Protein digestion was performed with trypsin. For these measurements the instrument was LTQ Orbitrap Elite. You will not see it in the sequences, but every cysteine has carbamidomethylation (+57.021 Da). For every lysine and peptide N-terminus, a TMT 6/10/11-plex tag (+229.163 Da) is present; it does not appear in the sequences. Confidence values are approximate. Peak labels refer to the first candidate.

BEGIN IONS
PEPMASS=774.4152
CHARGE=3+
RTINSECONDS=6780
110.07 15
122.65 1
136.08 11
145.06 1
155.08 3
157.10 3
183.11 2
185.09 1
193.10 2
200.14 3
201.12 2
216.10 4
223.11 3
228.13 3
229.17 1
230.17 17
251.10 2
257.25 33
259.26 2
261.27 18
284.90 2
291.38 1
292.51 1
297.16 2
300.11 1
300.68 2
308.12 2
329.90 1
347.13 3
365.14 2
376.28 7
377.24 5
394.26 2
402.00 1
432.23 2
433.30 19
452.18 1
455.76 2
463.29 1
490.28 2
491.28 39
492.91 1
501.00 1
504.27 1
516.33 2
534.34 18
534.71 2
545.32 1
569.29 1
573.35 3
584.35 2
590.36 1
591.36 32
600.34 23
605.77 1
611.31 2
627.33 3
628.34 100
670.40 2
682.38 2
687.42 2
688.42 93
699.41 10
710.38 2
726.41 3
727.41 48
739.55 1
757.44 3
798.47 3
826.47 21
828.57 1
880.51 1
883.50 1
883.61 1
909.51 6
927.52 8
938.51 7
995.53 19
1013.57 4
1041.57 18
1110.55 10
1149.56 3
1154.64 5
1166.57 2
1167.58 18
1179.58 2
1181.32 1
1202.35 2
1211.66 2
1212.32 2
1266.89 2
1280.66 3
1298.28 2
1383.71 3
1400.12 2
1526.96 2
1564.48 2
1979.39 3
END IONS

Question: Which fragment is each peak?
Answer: y1 +K 376.28; y2 +G 433.30; y3 +T 534.34; y4 +G 591.36; y5 +P 688.42; y7 +YS 938.51; y8 +G 995.53; y9 +N(+0.98) 1110.55; y10 +G 1167.58; y11 +I 1280.66; b1 +F 377.24; b2 +N 491.28; b3 +H 628.34; b4 +V 727.41; b5 +V 826.47; b6 +T 927.52; b7 +N 1041.57; b8 +I 1154.64; b9 +G 1211.66; b11 +N(+0.98)G 1383.71; y3-H2O 516.33; y4-H2O 573.35; y5-H2O 670.40; y6-H2O 757.44; y10-H2O 1149.56; b3-NH3 611.31; b4-NH3 710.38; b6-H2O 909.51; a2 463.29; a3 600.34; a4 699.41; a7 1013.57; int(PG) 155.08; int(SP-CO) 157.10; int(VT-H2O) 183.11; int(SP) 185.09; int(NI-CO) 200.14; int(VT) 201.12; int(TN) 216.10; int(YS-CO) 223.11; int(NI) 228.13; int(YS) 251.10; int(GYS) 308.12; Imm-H 110.07; Imm-Y 136.08; tag ion 230.17

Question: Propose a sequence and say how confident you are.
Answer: FNHVVTNIGN(+0.98)GYSPGTGK [99%]